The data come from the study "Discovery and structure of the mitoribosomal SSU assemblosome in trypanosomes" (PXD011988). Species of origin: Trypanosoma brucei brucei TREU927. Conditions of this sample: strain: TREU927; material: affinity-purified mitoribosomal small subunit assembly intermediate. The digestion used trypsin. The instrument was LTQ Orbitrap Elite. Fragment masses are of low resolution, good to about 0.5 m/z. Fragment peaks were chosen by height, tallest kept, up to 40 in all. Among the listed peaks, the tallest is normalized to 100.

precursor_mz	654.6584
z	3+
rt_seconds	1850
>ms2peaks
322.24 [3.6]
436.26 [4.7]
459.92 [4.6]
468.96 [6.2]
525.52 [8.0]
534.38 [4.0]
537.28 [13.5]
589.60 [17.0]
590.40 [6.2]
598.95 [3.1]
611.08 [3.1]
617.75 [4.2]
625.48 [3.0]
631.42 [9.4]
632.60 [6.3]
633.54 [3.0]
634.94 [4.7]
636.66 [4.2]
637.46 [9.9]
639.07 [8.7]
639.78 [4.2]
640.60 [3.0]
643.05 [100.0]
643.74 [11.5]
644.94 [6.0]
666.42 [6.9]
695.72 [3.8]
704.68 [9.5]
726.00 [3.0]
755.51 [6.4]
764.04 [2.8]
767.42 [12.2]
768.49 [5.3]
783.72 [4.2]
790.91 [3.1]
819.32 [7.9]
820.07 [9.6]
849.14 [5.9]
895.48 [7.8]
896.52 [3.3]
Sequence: QHFVHFSALQTETGGFR (confidence 0.99)
Molecular formula: C89H128N26O25; Error: -0.5 ppm; Cleavages seen: 8 of 16; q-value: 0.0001; Source protein: Mitochondrial RNA binding protein (Tb11.02.5770, Q384M8); Residues: 42-58; Order taken from the database: Q1-H2, F3-V4, H5-L9, F16-R17
Peak annotations: 589.60 (b10-H2O^2+); 537.28 (y5); 767.42 (y7); 704.68 (b12-H2O^2+); 631.42 (b5-H2O); 525.52 (b9-H2O^2+); 895.48 (y8); 666.42 (y6); 849.14 (y15^2+); 768.49 (y7 isotope); 436.26 (y4); 534.38 (b9^2+); 322.24 (y2); 896.52 (y8 isotope); 726.00 (y13^2+); 764.04 (b13^2+)